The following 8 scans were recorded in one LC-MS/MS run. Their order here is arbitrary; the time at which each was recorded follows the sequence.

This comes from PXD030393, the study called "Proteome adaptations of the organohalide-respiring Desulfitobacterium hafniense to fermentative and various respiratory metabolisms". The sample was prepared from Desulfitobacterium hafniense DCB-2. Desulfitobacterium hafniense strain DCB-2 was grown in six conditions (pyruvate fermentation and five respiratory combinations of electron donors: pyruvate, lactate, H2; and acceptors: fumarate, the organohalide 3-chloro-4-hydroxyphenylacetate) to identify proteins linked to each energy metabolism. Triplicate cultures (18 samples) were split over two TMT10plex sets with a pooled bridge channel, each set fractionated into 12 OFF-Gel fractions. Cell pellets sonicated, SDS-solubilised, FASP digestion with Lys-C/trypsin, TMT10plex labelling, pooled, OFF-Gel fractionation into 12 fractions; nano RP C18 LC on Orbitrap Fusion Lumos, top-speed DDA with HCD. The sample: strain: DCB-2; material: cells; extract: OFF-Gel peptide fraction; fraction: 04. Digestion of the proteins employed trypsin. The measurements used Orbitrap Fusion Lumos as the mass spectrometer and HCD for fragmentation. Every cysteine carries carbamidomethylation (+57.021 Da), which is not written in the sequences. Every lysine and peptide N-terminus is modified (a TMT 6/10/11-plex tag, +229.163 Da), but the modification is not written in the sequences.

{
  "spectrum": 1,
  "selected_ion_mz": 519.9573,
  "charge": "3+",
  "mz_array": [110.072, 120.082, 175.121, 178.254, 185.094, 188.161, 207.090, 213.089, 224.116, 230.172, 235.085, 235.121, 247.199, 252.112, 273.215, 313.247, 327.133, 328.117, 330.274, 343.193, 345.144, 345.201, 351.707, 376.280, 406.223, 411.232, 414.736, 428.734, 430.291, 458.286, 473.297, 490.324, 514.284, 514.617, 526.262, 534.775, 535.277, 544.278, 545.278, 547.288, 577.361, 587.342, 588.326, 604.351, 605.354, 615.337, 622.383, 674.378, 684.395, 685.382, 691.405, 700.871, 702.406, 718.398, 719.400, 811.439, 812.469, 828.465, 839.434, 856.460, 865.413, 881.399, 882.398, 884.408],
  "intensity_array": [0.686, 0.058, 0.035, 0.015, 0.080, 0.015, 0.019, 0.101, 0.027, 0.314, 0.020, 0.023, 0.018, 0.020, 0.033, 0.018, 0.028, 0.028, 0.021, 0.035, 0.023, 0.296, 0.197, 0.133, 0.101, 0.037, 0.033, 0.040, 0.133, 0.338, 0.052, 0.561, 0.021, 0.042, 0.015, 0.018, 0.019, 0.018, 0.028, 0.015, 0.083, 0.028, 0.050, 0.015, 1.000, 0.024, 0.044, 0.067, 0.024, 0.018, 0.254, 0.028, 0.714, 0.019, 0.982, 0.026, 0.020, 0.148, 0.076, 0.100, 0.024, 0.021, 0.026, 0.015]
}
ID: DIFNHPDNK
Est. probability: 99%
Interpreted peaks: 605.354 b3, 719.400 b4, 702.406 y4, 110.072 imm. H, 490.324 y2, 458.286 b2, 230.172 intact tag, 345.201 b1, 691.405 a4, 351.707 y4^2, 828.465 a5, 376.280 y1, 430.291 a2, 213.089 internal PD, 856.460 b5, 577.361 a3, 185.094 internal PD-CO, 839.434 b5-NH3, 120.082 imm. F, 473.297 y2-NH3, 588.326 y3-NH3, 428.734 b5^2, 411.232 y5-H2O^2, 343.193 y4-NH3^2, 327.133 internal PDN, 587.342 b3-H2O, 224.116 internal NH-CO, 684.395 y4-H2O, 235.121 internal HP, 514.284 precursor-NH3^3, 252.112 internal NH, 535.277 b7^2 M+1, 685.382 y4-NH3, 534.775 b7^2, 526.262 b7-NH3^2
tR = 68.5 min

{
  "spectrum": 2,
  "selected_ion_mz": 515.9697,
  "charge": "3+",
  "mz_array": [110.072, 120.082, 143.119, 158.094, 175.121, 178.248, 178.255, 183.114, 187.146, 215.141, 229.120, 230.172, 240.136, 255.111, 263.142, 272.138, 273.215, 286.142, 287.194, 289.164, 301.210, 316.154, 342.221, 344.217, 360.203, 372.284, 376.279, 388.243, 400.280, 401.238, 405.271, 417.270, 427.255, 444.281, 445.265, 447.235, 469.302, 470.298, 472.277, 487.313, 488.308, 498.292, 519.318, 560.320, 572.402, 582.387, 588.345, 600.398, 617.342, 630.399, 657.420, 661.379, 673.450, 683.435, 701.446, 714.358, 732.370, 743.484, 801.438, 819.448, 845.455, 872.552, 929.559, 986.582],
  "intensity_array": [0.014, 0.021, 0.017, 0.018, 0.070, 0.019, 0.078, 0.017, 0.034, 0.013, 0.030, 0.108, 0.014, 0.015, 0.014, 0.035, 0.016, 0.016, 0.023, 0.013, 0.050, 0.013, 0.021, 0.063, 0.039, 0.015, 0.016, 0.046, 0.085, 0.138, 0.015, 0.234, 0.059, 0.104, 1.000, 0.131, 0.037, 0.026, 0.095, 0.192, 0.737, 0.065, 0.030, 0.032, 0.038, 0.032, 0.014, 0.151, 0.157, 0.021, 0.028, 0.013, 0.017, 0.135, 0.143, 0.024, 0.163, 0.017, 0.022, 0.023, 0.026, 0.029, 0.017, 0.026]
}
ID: AVSLTIDGLSANR
Est. probability: 99%
Interpreted peaks: 487.313 b3, 732.370 y7, 617.342 y6, 600.398 b4, 701.446 b5, 683.435 b5-H2O, 447.235 y4, 230.172 intact tag, 400.280 b2, 175.121 y1, 301.210 b1, 360.203 y3, 572.402 a4, 469.302 b3-H2O, 272.138 y2-NH3, 582.387 b4-H2O, 560.320 y5, 986.582 b8, 845.455 y8, 714.358 y7-H2O, 158.094 y1-NH3, 929.559 b7, 673.450 a5, 286.142 internal IDG, 273.215 a1, 372.284 a2, 289.164 y2
tR = 92.0 min

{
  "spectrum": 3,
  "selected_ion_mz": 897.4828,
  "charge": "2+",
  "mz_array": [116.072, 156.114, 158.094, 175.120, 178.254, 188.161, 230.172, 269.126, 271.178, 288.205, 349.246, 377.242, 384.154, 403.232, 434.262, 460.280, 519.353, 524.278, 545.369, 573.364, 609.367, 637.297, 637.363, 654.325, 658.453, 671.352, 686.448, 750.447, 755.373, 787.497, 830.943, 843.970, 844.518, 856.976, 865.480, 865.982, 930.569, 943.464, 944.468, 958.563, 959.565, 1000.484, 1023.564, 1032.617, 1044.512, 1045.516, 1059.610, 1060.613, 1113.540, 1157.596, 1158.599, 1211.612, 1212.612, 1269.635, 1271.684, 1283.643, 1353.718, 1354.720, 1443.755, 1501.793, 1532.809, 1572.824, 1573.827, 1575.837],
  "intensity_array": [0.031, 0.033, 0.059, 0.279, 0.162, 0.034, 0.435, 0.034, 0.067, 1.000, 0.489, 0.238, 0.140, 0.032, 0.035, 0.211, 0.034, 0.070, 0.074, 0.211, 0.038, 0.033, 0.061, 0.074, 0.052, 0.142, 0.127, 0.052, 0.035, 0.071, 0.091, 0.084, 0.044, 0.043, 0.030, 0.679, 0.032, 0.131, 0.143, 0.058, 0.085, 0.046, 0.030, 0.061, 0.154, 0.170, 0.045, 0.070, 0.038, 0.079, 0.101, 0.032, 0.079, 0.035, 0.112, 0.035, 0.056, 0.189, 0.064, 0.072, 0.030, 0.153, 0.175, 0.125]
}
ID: FM(ox)LITGNTPGNDLR
Est. probability: 99%
Interpreted peaks: 288.205 y2, 349.246 a1, 230.172 intact tag, 175.120 y1, 377.242 b1, 460.280 b2-CH4SO, 573.364 b3-CH4SO, 1045.516 y10 M+1, 1044.512 y10, 944.468 y9 M+1, 671.352 y6, 384.154 internal PGND, 943.464 y9, 686.448 b4-CH4SO, 1158.599 y11 M+1, 1157.596 y11, 654.325 y6-NH3, 787.497 b5-CH4SO, 524.278 b2, 271.178 y2-NH3, 637.363 b3, 158.094 y1-NH3, 958.563 b7-CH4SO, 1353.718 y13-CH4SO, 750.447 b4, 1059.610 b8-CH4SO, 844.518 b6-CH4SO, 609.367 a3, 755.373 y7-NH3, 269.126 internal PGN, 403.232 y3, 865.480 precursor-CH4SO^2
tR = 94.2 min

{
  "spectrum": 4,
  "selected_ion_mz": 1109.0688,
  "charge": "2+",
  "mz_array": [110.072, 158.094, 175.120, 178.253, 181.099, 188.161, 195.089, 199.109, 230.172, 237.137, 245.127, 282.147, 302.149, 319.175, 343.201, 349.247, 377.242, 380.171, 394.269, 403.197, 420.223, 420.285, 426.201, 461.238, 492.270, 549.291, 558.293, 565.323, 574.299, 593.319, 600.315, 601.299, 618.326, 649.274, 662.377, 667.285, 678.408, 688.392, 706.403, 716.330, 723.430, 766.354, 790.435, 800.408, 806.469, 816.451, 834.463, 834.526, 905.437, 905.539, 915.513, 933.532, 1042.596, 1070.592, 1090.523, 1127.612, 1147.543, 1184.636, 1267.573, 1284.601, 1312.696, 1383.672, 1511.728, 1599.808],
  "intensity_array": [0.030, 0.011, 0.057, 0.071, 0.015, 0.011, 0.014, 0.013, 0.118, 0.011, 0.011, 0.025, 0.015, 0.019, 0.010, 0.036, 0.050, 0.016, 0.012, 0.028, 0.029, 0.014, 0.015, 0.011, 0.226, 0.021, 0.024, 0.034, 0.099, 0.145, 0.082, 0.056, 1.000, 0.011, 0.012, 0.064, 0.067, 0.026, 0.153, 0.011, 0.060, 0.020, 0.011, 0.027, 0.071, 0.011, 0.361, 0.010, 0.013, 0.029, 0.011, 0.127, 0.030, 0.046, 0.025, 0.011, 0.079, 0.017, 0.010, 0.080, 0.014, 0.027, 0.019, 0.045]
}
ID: FDTLQVHGGQTADPTTGSR
Est. probability: 99%
Interpreted peaks: 618.326 y6, 834.463 b5, 492.270 b2, 706.403 b4, 593.319 b3, 933.532 b6, 230.172 intact tag, 600.315 y6-H2O, 1284.601 y13, 1147.543 y12, 806.469 a5, 678.408 a4, 175.120 y1, 601.299 y6-NH3, 377.242 b1, 1070.592 b7, 1599.808 b13, 349.247 a1, 565.323 a3, 110.072 imm. H, 1042.596 a7, 905.539 a6, 420.223 y4, 403.197 y4-NH3, 800.408 b13^2, 1383.672 y14, 688.392 b4-H2O, 1090.523 y11, 319.175 y3, 1511.728 y15, 1184.636 b9, 380.171 internal HGGQ, 302.149 y3-NH3, 181.099 internal PT-H2O, 1312.696 b10, 195.089 internal HG, 905.437 y9, 199.109 internal PT, 237.137 internal VH, 1127.612 b8, 716.330 y7-NH3, 158.094 y1-NH3, 915.513 b6-H2O, 816.451 b5-H2O, 245.127 y2-NH3, 343.201 internal TLQ, 1267.573 y13-NH3
tR = 72.1 min

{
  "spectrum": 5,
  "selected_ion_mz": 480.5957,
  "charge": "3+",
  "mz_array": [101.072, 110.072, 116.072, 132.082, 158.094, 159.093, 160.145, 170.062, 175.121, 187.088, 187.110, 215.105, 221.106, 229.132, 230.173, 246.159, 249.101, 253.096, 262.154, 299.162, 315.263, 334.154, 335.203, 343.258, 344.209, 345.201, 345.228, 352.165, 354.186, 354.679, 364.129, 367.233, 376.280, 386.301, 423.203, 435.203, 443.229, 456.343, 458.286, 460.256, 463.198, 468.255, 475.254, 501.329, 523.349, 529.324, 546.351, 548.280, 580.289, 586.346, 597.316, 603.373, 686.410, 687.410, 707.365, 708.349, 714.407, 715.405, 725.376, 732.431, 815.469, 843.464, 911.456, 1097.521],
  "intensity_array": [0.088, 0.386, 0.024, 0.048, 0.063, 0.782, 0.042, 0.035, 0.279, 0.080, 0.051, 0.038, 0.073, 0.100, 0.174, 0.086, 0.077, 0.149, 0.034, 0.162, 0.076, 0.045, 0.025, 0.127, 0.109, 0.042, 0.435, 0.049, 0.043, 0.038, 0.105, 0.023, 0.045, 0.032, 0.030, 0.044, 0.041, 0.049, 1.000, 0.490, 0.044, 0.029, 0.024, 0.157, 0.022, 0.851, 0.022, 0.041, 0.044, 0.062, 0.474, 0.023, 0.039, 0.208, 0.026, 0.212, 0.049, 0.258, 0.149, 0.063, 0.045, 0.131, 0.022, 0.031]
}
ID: IDAWQHDVAR
Est. probability: 99%
Interpreted peaks: 458.286 b2, 529.324 b3, 159.093 imm. W, 460.256 y4, 597.316 y5, 345.228 y3, 110.072 imm. H, 175.121 y1, 715.405 b4, 708.349 y6-NH3, 687.410 a4, 230.173 intact tag, 299.162 y5^2, 501.329 a3, 725.376 y6, 253.096 internal HD, 843.464 b5, 343.258 b1, 229.132 y2-NH3, 101.072 imm. Q, 246.159 y2, 315.263 a1, 158.094 y1-NH3, 187.110 internal DV-CO, 352.165 internal HDV, 815.469 a5, 580.289 y5-NH3, 354.186 y6-H2O^2, 548.280 b7^2, 443.229 y4-NH3, 354.679 y6-NH3^2, 215.105 internal DV, 1097.521 y9, 423.203 internal HDVA, 707.365 y6-H2O, 911.456 y7
tR = 72.4 min

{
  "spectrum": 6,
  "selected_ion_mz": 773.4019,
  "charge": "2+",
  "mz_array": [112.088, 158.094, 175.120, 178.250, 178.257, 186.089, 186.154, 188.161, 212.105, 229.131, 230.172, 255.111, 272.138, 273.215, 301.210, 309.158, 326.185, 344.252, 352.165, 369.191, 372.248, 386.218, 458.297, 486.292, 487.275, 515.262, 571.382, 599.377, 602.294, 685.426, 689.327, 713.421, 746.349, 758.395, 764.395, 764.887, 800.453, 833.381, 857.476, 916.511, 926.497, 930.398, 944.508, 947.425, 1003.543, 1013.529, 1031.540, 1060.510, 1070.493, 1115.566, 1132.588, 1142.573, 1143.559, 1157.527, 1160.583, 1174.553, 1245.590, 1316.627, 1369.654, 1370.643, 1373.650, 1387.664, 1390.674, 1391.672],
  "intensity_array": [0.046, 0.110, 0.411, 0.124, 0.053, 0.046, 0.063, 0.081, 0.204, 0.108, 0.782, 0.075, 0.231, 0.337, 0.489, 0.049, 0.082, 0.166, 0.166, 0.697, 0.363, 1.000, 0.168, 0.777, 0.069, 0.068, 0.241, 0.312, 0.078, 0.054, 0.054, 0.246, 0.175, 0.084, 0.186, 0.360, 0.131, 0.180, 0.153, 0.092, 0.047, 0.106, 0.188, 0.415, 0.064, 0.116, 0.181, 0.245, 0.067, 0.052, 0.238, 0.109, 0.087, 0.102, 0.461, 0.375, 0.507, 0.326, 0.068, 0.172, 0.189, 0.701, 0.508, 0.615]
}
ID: AANINSGSSEPNR
Est. probability: 99%
Interpreted peaks: 386.218 y3, 230.172 intact tag, 486.292 b3, 369.191 y3-NH3, 1245.590 y12, 301.210 b1, 1160.583 b10, 947.425 y9, 175.120 y1, 1174.553 y11, 372.248 b2, 764.887 precursor-NH3^2, 273.215 a1, 599.377 b4, 713.421 b5, 1060.510 y10, 571.382 a4, 1132.588 a10, 272.138 y2-NH3, 212.105 internal PN, 944.508 b8, 764.395 precursor-H2O^2, 1031.540 b9, 833.381 y8, 746.349 y7, 458.297 a3, 344.252 a2, 857.476 b7, 800.453 b6, 1013.529 b9-H2O, 158.094 y1-NH3, 1142.573 b10-H2O, 930.398 y9-NH3, 1157.527 y11-NH3, 916.511 a8, 1143.559 b10-NH3, 602.294 y5, 515.262 y4, 1003.543 a9, 689.327 y6, 685.426 a5, 926.497 b8-H2O, 112.088 imm. R-NH3, 186.089 internal AN
tR = 48.3 min

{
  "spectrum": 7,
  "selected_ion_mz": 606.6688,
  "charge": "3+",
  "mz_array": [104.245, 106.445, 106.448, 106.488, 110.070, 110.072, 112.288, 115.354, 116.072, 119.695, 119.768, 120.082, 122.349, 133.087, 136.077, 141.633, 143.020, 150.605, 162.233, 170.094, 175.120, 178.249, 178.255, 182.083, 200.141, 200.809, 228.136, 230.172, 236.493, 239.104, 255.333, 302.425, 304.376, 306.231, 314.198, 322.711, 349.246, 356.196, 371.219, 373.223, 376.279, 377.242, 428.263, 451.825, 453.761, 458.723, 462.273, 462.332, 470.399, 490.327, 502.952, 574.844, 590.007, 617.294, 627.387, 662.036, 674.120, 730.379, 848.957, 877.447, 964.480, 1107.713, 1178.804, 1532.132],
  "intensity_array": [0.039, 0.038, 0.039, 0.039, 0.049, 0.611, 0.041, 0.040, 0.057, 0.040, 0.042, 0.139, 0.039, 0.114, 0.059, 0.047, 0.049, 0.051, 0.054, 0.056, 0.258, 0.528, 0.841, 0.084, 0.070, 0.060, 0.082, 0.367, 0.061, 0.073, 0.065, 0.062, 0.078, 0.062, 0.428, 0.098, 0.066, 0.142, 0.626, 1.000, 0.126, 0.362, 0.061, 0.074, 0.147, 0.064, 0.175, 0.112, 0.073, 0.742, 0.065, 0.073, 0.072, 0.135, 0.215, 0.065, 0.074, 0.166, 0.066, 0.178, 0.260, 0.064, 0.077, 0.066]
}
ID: FLHNLSFIEDPTR
Est. probability: 99%
Interpreted peaks: 373.223 y3, 490.327 b2, 371.219 b4^2, 110.072 imm. H, 314.198 b3^2, 230.172 intact tag, 377.242 b1, 964.480 y8, 175.120 y1, 627.387 b3, 877.447 y7, 462.273 b6-H2O^2, 730.379 y6, 356.196 y3-NH3, 120.082 imm. F, 617.294 y5, 462.332 a2, 228.136 internal NL, 200.141 internal NL-CO, 349.246 a1
tR = 99.5 min

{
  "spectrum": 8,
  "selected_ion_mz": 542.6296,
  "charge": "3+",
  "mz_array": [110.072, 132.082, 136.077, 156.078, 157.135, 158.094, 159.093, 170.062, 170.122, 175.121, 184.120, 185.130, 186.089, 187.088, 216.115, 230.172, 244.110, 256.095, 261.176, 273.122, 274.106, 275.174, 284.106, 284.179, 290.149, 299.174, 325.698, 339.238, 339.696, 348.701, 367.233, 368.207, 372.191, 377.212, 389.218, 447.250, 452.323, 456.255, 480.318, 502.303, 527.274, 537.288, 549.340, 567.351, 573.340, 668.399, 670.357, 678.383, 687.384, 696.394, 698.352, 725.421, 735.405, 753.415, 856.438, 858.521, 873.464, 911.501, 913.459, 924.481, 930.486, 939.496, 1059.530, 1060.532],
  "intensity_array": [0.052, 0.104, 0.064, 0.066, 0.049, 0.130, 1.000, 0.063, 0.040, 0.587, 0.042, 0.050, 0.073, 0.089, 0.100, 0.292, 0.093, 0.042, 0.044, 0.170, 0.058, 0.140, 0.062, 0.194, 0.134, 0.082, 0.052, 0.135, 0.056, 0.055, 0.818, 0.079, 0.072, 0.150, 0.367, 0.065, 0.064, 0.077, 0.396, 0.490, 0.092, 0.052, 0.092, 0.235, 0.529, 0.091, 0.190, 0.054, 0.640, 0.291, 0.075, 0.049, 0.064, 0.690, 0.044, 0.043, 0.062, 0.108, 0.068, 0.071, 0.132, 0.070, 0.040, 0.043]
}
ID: HLSEGWNALVDR
Est. probability: 99%
Interpreted peaks: 159.093 imm. W, 367.233 b1, 753.415 b5, 687.384 y6, 175.121 y1, 573.340 y5, 502.303 y4, 480.318 b2, 389.218 y3, 230.172 intact tag, 696.394 b4, 567.351 b3, 284.179 b3^2, 670.357 y6-NH3, 273.122 y2-NH3, 377.212 b5^2, 275.174 b3-H2O^2, 339.238 a1, 290.149 y2, 930.486 y8, 158.094 y1-NH3, 911.501 a6, 216.115 internal GW-CO, 244.110 internal GW, 549.340 b3-H2O, 527.274 b7^2, 668.399 a4, 299.174 internal NAL, 368.207 b5-H2O^2, 186.089 internal NA, 372.191 y3-NH3, 939.496 b6, 913.459 y8-NH3, 735.405 b5-H2O, 452.323 a2, 873.464 y7, 274.106 internal SEG, 339.696 b4-H2O^2, 348.701 b4^2, 678.383 b4-H2O, 110.072 imm. H, 185.130 internal AL, 725.421 a5, 157.135 internal AL-CO, 856.438 y7-NH3, 1060.532 y9 M+1, 184.120 b1^2, 256.095 internal SEG-H2O, 1059.530 y9
tR = 81.5 min